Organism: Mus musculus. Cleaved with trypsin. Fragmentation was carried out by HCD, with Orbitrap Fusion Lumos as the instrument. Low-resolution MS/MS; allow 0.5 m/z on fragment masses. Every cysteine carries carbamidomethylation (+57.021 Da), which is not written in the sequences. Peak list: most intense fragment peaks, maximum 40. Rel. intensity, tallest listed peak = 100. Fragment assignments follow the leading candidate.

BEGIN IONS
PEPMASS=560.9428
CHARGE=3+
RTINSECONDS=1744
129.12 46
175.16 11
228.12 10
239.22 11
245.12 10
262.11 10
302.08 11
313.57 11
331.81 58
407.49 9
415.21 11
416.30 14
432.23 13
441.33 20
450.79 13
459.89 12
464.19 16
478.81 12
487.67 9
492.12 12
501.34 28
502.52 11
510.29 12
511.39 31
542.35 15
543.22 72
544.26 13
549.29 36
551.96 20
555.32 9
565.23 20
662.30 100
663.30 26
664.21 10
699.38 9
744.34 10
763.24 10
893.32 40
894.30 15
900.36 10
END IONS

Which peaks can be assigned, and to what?
175.16: y1
464.19: y4
565.23: y5
662.30: y6
331.81: y6^2
763.24: y7
744.34: b7
416.30: b8^2
459.89: b9^2
510.29: b10^2
900.36: b9-H2O
450.79: b9-H2O^2
501.34: b10-H2O^2
663.30: y6 isotope

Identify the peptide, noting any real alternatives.
KRDSEAGSSTPTTSTR [99%]

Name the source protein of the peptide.
SWI/SNF-related matrix-associated actin-dependent regulator of chromatin subfamily A member 4 (Smarca4, Q3TKT4), residues 1381 to 1396.